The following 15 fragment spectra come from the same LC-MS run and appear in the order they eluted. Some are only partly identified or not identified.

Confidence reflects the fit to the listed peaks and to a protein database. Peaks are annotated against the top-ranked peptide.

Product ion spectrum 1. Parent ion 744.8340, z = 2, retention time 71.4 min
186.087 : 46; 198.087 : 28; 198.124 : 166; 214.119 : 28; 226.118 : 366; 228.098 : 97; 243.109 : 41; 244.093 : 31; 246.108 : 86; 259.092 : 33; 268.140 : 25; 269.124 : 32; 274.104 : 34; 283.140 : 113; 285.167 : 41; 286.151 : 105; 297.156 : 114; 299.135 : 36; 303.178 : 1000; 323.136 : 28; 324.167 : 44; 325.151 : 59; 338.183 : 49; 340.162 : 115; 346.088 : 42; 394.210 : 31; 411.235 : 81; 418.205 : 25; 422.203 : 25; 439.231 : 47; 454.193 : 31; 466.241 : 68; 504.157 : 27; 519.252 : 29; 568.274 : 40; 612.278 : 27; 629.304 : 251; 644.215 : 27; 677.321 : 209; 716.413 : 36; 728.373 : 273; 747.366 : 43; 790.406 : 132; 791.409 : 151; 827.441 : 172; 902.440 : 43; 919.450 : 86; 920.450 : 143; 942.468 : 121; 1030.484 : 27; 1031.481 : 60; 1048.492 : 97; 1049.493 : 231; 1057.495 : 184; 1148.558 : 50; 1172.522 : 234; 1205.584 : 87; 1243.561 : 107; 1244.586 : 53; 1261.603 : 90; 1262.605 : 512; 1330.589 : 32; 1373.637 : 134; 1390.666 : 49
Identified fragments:
* 338.183 = y2 +YR
* 466.241 = y3 +Q
* 629.304 = y4 +Y
* 728.373 = y5 +V
* 827.441 = y6 +V
* 942.468 = y7 +D
* 1057.495 = y8 +D
* 1172.522 = y9 +D
* 1243.561 = y10 +A
* 1330.589 = y11 +S
* 246.108 = b3 +TGS
* 612.278 = y4-17
* 228.098 = b3-18
* 299.135 = b4-18
* 644.215 = b7-18
* 274.104 = internal SAD
* 346.088 = internal DDD
Putative IDs: {"TGSADDDVVYQYR": "secure"}
Organism: Chlorobaculum tepidum | Observed mass: 1487.653 Da | Specificity: one end was not made by the enzyme | Order not shown by the fragments: T1-G2, Y12-R13

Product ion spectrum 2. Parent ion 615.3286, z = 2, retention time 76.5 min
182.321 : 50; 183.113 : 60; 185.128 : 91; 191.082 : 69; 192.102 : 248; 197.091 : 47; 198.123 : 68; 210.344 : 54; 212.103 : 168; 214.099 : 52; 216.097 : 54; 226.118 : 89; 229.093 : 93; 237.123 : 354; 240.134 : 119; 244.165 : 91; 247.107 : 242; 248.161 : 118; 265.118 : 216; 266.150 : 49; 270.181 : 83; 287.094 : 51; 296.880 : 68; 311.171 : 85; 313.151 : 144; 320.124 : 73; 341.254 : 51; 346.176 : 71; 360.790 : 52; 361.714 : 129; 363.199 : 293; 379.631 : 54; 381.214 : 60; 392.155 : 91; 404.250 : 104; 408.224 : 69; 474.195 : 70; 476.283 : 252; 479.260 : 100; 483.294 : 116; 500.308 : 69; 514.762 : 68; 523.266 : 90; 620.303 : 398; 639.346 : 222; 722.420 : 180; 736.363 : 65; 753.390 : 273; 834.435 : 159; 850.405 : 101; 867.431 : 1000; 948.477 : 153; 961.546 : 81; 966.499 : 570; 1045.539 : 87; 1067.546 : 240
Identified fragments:
* 620.303 = y5
* 834.435 = y7 +TL
* 948.477 = y8 +N
* 1045.539 = y9 +P
* 523.266 = y9^2+
* 185.128 = b2 +LA
* 479.260 = b5-18
Putative IDs: {"LAPNTLPSW[Dioxidation]AK": "outside chance"}
Observed mass: 1228.643 Da

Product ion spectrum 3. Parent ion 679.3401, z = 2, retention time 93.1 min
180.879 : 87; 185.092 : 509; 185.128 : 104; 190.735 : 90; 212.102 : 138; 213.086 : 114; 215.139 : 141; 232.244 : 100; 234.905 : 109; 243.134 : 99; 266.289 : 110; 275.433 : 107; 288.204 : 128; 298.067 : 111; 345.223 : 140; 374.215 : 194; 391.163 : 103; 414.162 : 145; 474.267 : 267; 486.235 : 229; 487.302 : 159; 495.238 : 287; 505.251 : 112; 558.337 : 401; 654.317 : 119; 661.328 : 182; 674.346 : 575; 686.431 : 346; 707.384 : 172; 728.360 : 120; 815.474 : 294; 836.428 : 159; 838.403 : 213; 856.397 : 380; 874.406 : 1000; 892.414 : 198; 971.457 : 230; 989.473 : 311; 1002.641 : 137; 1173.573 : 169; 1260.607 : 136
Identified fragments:
* 374.215 = y3 +QAR
* 487.302 = y4 +I
* 558.337 = y5 +A
* 686.431 = y6 +K
* 815.474 = y7 +E
* 1260.607 = y11
* 185.092 = b2 +PS
* 414.162 = b4 +ND
Putative IDs: {"PSNDEEKAIQAR": "secure"}
Organism: Chlorobaculum tepidum | Observed mass: 1356.666 Da | Specificity: one end was not made by the enzyme | Order not shown by the fragments: N3-D4, Q10-R12

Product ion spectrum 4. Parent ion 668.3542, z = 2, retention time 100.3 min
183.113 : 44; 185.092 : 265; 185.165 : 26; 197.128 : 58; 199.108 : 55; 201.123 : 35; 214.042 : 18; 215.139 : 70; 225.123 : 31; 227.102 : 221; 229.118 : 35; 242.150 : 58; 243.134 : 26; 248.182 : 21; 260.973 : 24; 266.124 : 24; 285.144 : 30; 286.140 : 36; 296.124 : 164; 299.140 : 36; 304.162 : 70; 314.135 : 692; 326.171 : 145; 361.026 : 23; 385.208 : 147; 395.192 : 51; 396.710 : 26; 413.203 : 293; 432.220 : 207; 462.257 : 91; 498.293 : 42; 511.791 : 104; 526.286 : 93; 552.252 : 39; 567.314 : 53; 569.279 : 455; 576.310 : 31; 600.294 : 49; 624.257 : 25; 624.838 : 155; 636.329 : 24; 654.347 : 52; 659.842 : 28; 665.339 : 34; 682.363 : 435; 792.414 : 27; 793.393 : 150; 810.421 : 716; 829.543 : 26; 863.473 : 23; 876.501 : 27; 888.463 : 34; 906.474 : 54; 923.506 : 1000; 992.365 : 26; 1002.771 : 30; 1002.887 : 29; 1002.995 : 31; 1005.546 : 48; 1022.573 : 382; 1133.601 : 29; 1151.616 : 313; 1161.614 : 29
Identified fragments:
* 304.162 = y2 +ER
* 432.220 = y3 +Q
* 569.279 = y4 +H
* 682.363 = y5 +L
* 810.421 = y6 +Q
* 923.506 = y7 +L
* 462.257 = y7^2+
* 1022.573 = y8 +V
* 511.791 = y8^2+
* 1151.616 = y9 +E
* 576.310 = y9^2+
* 624.838 = y10^2+ +P
* 185.092 = b2 +SP
* 314.135 = b3 +E
* 413.203 = b4 +V
* 526.286 = b5 +L
* 654.347 = b6 +Q
* 552.252 = y4-17
* 665.339 = y5-17
* 792.414 = y6-18
* 793.393 = y6-17
* 396.710 = y6-18^2+
* 906.474 = y7-17
* 1005.546 = y8-17
* 1133.601 = y9-18
* 296.124 = b3-18
* 395.192 = b4-18
* 636.329 = b6-18
* 286.140 = a3
* 385.208 = a4
* 498.293 = a5
* 659.842 = prec-17^2+
* 199.108 = internal PE-28
* 201.123 = internal EV-28
* 227.102 = internal PE
* 229.118 = internal EV
* 242.150 = internal LQ
* 266.124 = internal HQ
* 326.171 = internal PEV
* 567.314 = internal PEVLQ
Putative IDs: {"SPEVLQLHQER": "secure"}
Organism: Chlorobaculum tepidum | Observed mass: 1334.694 Da | Specificity: one end was not made by the enzyme | Order not shown by the fragments: E10-R11

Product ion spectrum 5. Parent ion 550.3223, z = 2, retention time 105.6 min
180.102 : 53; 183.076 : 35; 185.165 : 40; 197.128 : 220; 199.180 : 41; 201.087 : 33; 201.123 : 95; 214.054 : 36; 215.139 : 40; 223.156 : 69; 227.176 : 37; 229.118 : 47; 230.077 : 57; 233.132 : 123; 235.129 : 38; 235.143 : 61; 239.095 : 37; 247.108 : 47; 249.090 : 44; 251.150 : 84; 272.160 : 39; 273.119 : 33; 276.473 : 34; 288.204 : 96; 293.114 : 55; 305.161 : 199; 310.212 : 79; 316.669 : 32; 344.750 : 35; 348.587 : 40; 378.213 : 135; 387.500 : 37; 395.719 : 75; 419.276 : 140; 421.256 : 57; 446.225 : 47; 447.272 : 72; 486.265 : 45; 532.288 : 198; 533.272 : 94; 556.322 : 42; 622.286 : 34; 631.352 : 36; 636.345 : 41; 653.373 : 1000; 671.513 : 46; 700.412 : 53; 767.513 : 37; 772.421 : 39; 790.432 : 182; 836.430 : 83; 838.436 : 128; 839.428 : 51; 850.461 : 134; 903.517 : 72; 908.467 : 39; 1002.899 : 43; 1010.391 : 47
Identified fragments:
* 556.322 = y5
* 653.373 = y6 +P
* 790.432 = y7 +H
* 395.719 = y7^2+
* 903.517 = y8 +L
* 197.128 = b2 +PV
* 310.212 = b3 +L
* 447.272 = b4 +H
* 636.345 = y6-17
* 419.276 = a4
Putative IDs: {"PVLHPGPINR": "favoured"}
Observed mass: 1098.630 Da

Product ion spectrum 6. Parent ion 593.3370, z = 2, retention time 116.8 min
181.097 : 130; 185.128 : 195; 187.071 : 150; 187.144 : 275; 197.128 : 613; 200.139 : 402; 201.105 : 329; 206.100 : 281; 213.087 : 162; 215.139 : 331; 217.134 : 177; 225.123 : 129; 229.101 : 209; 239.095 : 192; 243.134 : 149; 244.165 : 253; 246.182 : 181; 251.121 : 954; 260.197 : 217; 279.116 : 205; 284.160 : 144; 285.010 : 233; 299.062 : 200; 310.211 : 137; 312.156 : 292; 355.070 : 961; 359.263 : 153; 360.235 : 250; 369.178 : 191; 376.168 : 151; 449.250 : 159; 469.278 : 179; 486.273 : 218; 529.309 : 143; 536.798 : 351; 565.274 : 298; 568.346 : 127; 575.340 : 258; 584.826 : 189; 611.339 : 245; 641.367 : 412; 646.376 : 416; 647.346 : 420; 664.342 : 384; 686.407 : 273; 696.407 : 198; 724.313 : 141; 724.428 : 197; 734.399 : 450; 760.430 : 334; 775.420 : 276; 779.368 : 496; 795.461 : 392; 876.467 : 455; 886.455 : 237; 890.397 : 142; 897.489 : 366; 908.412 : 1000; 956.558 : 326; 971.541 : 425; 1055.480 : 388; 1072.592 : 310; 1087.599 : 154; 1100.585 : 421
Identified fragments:
* 246.182 = y2 +VK
* 359.263 = y3 +L
* 575.340 = y5 +SE
* 646.376 = y6 +A
* 775.420 = y7 +E
* 971.541 = y9 +LT[Dehydrated]
* 486.273 = y9^2+
* 1072.592 = y10 +T
* 536.798 = y10^2+
* 215.139 = b2 +LT
* 611.339 = b6
* 197.128 = b2-18
* 310.211 = b3-18
* 187.144 = a2
* 584.826 = prec-17^2+
Putative IDs: {"LTLT[Dehydrated]EASELVK": "outside chance", "LT[Dehydrated]LTEASELVK": "outside chance"}
Positional isomers that this scan does not fully resolve.
Observed mass: 1184.659 Da

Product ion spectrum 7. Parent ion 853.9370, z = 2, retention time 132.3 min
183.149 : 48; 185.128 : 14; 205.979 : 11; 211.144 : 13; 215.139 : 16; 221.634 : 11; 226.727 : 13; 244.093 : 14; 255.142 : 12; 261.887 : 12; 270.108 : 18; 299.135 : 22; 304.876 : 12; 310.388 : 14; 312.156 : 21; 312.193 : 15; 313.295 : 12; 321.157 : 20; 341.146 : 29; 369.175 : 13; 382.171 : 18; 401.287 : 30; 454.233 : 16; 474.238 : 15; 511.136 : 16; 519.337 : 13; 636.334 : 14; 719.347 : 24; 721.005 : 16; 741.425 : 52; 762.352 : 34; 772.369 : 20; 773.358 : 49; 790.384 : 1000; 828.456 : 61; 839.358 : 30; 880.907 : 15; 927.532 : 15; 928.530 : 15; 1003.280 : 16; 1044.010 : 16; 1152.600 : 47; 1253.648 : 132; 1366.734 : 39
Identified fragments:
* 401.287 = y3 +ILR
* 741.425 = y6 +PQD
* 828.456 = y7 +S
* 927.532 = y8 +V
* 1152.600 = y11 +D[Dehydrated]GA
* 1253.648 = y12 +T
* 1366.734 = y13 +L
* 244.093 = b3 +AGD
* 341.146 = b4 +P
* 454.233 = b5 +L
* 270.108 = internal GDP
* 312.156 = internal LTD[Dehydrated]
* 312.193 = internal PLT
* 369.175 = internal LTD[Dehydrated]G
* 928.530 = y8 isotope
Putative IDs: {"AGDPLTD[Dehydrated]GAVSPQDILR": "probable"}
Organism: Chlorobaculum tepidum | Observed mass: 1705.859 Da | Order not shown by the fragments: A1-D3, D7-A9, P12-D14, I15-R17

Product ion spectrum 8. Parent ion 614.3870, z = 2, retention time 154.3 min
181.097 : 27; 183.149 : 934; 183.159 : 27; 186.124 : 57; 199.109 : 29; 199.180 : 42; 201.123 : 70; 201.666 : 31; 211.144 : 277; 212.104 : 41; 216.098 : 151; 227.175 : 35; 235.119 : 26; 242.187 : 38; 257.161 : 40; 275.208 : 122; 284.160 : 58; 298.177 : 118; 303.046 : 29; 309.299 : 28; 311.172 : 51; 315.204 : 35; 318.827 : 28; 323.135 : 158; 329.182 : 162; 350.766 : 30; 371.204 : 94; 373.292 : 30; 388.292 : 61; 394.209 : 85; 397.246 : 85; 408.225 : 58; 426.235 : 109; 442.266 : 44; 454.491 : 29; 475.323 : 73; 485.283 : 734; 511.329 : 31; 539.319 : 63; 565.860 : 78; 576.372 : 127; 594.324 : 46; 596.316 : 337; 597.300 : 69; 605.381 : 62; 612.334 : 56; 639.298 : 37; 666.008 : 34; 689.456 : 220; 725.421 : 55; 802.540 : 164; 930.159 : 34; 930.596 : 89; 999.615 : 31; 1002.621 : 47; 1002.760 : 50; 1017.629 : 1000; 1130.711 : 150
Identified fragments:
* 275.208 = y2 +KK
* 388.292 = y3 +I
* 475.323 = y4 +S
* 576.372 = y5 +T
* 689.456 = y6 +I
* 802.540 = y7 +I
* 930.596 = y8 +Q
* 1017.629 = y9 +S
* 1130.711 = y10 +I
* 565.860 = y10^2+
* 211.144 = b2 +PI
* 298.177 = b3 +S
* 426.235 = b4 +Q
* 539.319 = b5 +I
* 999.615 = y9-18
* 408.225 = b4-18
* 183.149 = a2
* 605.381 = prec-18^2+
* 199.180 = internal II-28
* 201.123 = internal IS
* 216.098 = internal SQ
* 227.175 = internal II
* 242.187 = internal IK
* 311.172 = internal ISQ-18
* 329.182 = internal ISQ
* 442.266 = internal ISQI
Putative IDs: {"PISQIITSIKK": "secure"}
Organism: Chlorobaculum tepidum | Observed mass: 1226.759 Da | Specificity: one end was not made by the enzyme | Order not shown by the fragments: none

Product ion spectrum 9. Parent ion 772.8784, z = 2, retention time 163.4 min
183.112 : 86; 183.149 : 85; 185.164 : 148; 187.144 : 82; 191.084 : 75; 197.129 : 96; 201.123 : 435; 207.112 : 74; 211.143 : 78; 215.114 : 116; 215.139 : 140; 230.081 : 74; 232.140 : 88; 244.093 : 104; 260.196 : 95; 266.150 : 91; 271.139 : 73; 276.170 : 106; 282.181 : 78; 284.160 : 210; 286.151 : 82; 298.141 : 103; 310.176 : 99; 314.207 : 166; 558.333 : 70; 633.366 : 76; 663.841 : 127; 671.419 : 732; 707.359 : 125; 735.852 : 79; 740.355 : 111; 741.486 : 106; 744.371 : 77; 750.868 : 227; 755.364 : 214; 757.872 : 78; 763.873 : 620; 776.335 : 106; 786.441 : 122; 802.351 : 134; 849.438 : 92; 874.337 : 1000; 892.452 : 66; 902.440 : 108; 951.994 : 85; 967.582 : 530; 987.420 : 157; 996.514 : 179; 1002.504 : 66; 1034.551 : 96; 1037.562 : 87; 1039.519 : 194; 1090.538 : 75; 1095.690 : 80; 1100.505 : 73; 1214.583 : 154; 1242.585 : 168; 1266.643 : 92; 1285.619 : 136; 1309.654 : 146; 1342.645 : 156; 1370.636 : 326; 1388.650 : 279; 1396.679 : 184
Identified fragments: -
Putative IDs: no peptide assigned
Observed mass: 1543.742 Da

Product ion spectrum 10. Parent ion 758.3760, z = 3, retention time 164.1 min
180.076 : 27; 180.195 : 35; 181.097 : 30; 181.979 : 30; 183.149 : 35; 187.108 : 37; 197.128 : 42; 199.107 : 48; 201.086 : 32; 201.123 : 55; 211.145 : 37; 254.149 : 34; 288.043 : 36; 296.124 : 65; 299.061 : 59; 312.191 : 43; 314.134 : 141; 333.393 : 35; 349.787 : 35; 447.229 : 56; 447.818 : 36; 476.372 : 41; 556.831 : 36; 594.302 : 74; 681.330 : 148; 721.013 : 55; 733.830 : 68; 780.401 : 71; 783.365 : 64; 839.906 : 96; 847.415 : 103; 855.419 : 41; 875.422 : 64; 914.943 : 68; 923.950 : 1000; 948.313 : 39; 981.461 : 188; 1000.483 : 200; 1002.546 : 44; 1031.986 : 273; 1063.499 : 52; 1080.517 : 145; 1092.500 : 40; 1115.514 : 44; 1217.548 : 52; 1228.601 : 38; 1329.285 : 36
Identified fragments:
* 447.229 = y4
* 594.302 = y5 +F
* 681.330 = y6 +S
* 780.401 = y7 +V
* 1000.483 = y9 +GY
* 1115.514 = y10 +D
* 1228.601 = y11 +I
* 733.830 = y13^2+ +SE[Cation:Na]
* 783.365 = y14^2+ +V
* 839.906 = y15^2+ +I
* 875.422 = y16^2+ +A
* 923.950 = y17^2+ +P
* 981.461 = y18^2+ +D
* 1031.986 = y19^2+ +T
* 1080.517 = y20^2+ +P
* 211.145 = b2 +IP
* 312.191 = b3 +T
* 914.943 = y17-18^2+
* 183.149 = a2
* 181.097 = internal PT-18
* 187.108 = internal VS
* 199.107 = internal PT
* 296.124 = internal PTD-18
* 314.134 = internal PTD
Putative IDs: {"IPTDPAIVSEIDGYVSFGSQR and a sodium ion in place of a proton (+21.982 Da), position not fixed by the fragments": "probable"}
Organism: Chlorobaculum tepidum | Observed mass: 2272.106 Da

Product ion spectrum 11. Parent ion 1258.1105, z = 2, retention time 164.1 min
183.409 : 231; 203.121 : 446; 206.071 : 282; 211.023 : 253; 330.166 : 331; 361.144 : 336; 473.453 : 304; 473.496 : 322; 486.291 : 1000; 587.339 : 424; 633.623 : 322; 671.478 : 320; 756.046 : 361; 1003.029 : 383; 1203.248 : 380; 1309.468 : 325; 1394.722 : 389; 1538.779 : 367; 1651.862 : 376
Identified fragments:
* 486.291 = y4
* 587.339 = y5 +T
* 1394.722 = y12
* 1538.779 = y14 +GS
* 1651.862 = y15 +L
* 203.121 = a2
* 330.166 = internal DIT
Putative IDs: {"MVEADGM[Oxidation]ILGSPTYFADITPELK at M+1": "uncertain", "M[Oxidation]VEADGMILGSPTYFADITPELK at M+1": "outside chance"}
Positional isomers that this scan does not fully resolve.
Observed mass: 2514.206 Da (M+1 peak)

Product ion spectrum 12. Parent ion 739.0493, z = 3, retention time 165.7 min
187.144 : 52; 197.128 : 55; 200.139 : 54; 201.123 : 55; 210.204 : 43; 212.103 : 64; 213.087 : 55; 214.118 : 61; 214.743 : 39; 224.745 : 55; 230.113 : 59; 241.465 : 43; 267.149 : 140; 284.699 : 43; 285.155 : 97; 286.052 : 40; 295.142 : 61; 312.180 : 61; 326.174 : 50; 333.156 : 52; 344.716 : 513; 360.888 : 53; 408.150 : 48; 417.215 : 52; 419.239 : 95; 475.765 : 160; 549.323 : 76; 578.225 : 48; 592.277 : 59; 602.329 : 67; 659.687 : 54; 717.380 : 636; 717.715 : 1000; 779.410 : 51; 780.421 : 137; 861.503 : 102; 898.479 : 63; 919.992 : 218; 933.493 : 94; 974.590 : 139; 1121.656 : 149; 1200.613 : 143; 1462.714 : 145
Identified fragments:
* 419.239 = y3 +PFR
* 344.716 = y5^2+ +LR
* 475.765 = y7^2+ +FD
* 780.421 = y13^2+
* 295.142 = b2 +FF
* 933.493 = y7-17
* 417.215 = b7-18^2+
* 1200.613 = b11-64
* 1462.714 = b13-64
* 267.149 = a2
* 717.380 = prec-64^3+
* 717.715 = prec-64^3+ isotope
Putative IDs: {"FFGM[Oxidation]RPVLANDFDLRPFR at M+1": "probable"}
Organism: Chlorobaculum tepidum | Observed mass: 2214.126 Da (M+1 peak) | Order not shown by the fragments: G3-R5, P6-D11, F12-D13, L14-R15, P16-R18

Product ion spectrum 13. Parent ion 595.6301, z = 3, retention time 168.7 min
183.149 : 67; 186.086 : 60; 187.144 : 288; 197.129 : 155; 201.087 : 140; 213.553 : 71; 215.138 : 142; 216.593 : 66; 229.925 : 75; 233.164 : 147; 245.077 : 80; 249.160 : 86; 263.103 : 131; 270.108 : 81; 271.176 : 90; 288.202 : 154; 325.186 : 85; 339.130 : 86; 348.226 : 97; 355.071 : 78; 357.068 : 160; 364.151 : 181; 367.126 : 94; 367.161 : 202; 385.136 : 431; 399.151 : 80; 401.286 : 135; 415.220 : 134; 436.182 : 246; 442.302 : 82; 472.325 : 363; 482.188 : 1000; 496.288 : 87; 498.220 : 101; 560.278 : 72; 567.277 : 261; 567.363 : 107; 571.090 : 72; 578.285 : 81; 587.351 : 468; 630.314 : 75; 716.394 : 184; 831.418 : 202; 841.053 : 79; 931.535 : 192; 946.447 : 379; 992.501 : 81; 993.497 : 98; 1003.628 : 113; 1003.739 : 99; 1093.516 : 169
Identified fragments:
* 288.202 = y2 +IR
* 401.286 = y3 +L
* 472.325 = y4 +A
* 587.351 = y5 +D
* 716.394 = y6 +E
* 831.418 = y7 +D
* 946.447 = y8 +D
* 1093.516 = y9 +F
* 215.138 = b2 +TL
* 415.220 = b4 +AE
* 578.285 = b5 +Y
* 271.176 = y2-17
* 197.129 = b2-18
* 560.278 = b5-18
* 187.144 = a2
* 364.151 = internal AEY
Putative IDs: {"TLAEYLFDDEDALIR at M+1": "secure"}
Organism: Chlorobaculum tepidum | Observed mass: 1783.868 Da (M+1 peak) | Order not shown by the fragments: T1-L2, A3-E4, I14-R15

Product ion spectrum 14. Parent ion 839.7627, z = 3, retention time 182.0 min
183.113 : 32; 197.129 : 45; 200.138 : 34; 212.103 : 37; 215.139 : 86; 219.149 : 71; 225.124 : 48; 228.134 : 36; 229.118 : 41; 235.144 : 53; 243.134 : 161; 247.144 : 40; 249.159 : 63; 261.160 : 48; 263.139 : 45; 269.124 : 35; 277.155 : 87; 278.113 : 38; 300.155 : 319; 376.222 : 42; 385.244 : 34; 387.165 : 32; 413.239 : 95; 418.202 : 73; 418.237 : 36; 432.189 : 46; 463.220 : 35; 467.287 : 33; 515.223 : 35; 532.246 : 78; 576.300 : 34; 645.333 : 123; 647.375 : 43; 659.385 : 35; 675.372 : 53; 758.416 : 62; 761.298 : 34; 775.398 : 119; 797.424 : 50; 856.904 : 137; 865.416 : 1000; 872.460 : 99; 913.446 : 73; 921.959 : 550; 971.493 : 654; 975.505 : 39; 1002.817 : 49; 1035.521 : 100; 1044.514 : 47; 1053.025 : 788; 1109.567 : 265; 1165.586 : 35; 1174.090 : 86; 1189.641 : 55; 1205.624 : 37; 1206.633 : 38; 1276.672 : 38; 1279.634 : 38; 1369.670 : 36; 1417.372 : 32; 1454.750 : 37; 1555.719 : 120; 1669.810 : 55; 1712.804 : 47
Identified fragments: -
Putative IDs: unidentified
Observed mass: 2516.266 Da

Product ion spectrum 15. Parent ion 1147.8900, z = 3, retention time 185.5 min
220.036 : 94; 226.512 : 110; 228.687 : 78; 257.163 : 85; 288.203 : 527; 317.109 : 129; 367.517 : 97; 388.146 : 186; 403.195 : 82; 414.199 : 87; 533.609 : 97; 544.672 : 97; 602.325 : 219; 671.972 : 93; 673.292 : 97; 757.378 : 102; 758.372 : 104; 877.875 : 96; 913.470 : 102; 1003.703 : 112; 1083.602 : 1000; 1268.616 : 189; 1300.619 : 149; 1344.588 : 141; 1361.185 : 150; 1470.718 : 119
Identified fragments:
* 288.203 = y2 +LR
* 602.325 = y5 +QAD
* 1344.588 = y11
* 1300.619 = y22^2+
* 1470.718 = y26^2+
* 317.109 = b3 +SDN
* 388.146 = b4 +A
* 913.470 = y8-64
* 1268.616 = y22-64^2+
* 414.199 = internal DNAL
Putative IDs: {"SDNALGVALGIEVLHN[Deamidated]FTLMHDDIM[Oxidation]DQADLR at M+1": "uncertain"}
Observed mass: 3440.648 Da (M+1 peak)

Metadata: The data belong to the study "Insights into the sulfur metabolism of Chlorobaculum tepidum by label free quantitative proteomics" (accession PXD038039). The material is from Chlorobaculum tepidum TLS. Sample conditions: material: whole cell lysate; time: 40 hours post incubation. The peptides come from proteins digested with trypsin. Fragment ions were generated by HCD.